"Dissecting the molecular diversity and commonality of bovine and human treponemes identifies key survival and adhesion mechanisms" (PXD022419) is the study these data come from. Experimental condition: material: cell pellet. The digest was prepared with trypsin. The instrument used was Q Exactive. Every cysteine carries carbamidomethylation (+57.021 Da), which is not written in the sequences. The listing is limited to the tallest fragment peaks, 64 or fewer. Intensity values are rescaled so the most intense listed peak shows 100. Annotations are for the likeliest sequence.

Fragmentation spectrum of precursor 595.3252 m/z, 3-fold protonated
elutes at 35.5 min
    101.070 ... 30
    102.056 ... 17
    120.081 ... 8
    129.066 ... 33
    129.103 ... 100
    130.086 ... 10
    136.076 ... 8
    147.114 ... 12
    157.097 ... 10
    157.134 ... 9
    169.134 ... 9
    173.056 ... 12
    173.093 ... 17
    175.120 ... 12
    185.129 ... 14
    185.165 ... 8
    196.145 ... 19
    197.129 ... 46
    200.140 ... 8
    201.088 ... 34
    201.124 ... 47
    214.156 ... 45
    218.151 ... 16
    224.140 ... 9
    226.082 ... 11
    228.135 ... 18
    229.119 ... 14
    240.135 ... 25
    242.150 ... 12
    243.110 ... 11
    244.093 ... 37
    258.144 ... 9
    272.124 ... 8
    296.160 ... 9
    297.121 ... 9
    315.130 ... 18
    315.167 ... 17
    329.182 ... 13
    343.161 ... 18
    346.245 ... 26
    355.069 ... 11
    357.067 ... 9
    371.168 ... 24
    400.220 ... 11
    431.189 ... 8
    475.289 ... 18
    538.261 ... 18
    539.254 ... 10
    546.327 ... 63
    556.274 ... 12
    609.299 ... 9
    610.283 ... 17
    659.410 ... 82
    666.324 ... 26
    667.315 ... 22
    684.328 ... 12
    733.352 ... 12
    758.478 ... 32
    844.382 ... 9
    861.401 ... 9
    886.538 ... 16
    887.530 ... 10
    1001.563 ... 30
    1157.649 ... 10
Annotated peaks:
mz,ion
147.114,y1
218.151,y2
346.245,y3
475.289,y4
546.327,y5
659.410,y6
758.478,y7
886.538,y9
1001.563,y10
1157.649,y12
242.150,b2
556.274,b5
684.328,b7
129.103,y1-H2O
130.086,y1-NH3
200.140,y2-H2O
201.124,y2-NH3
224.140,b2-H2O
296.160,b3-NH3
538.261,b5-H2O
609.299,b6-H2O
610.283,b6-NH3
666.324,b7-H2O
101.070,a1
214.156,a2
129.066,AG internal
157.097,GV internal
157.134,IA-CO internal
173.056,DG internal
173.093,AE-CO internal
185.129,IA internal
201.088,AE internal
226.082,EN-H2O internal
228.135,AGV internal
240.135,EK-H2O internal
243.110,NAG internal
244.093,EN internal
258.144,EK internal
272.124,GVD internal
297.121,AEN-H2O internal
315.130,AEN internal
329.182,AEK internal
343.161,AGVD internal
400.220,AEKA internal
102.056,E immonium
First choice: QIAENAGVDGAVIAEKAK
Confidence: 99%
Modifications: none
Monoisotopic mass: 1782.9476 Da
Mass error: +3.5 ppm
Bond coverage: 13 of 17
Protein match: Chaperonin GroEL (groEL, A0AA87TFM2)
Residues: 454-471
Residues the ladder does not order: Q1-I2, A3-N5, G10-A11